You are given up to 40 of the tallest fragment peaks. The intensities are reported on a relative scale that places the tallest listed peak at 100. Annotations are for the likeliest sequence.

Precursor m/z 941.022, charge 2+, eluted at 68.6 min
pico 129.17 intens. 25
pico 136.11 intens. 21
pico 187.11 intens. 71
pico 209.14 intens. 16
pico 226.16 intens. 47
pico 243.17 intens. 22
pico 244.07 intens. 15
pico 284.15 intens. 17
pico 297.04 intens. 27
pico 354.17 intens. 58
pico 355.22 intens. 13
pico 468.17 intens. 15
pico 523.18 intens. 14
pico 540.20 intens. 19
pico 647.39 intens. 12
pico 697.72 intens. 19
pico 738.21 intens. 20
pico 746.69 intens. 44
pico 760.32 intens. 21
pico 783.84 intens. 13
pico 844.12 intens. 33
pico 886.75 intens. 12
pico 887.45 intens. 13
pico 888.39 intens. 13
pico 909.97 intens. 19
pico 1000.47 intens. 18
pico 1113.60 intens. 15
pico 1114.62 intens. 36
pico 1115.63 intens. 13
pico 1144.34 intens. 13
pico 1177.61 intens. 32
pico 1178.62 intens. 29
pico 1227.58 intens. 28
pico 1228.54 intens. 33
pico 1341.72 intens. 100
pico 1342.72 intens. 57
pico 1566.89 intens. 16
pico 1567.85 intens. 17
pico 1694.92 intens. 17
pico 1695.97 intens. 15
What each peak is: 187.11 (y2+); 540.20 (y5+); 284.15 (b3+); 887.45 (b9+); 1000.47 (b10+); 1114.62 (b11+); 1227.58 (b12+); 1341.72 (b13+); 1566.89 (b15+); 783.84 (b15++); 1694.92 (b16+); 297.04 (y3-H2O+); 523.18 (y5-NH3+); 1115.63 (b11+ isotope); 1342.72 (b13+ isotope); 1567.85 (b15+ isotope); 1695.97 (b16+ isotope)
What it could be:
* IGLLGQPAHLNINPQQPA | 0.90
Measured neutral mass: 1880.029 Da

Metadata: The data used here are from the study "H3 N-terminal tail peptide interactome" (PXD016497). The biological source of the sample is Xenopus laevis. Conditions of this sample: material: egg extract; extract: biotinylated H3.3 N-terminal tail peptide pull-down, streptavidin beads. Digestion was done with trypsin. The instrument was Orbitrap Fusion, and the fragmentation method was HCD. Expect fragment mass errors of up to 0.5 m/z.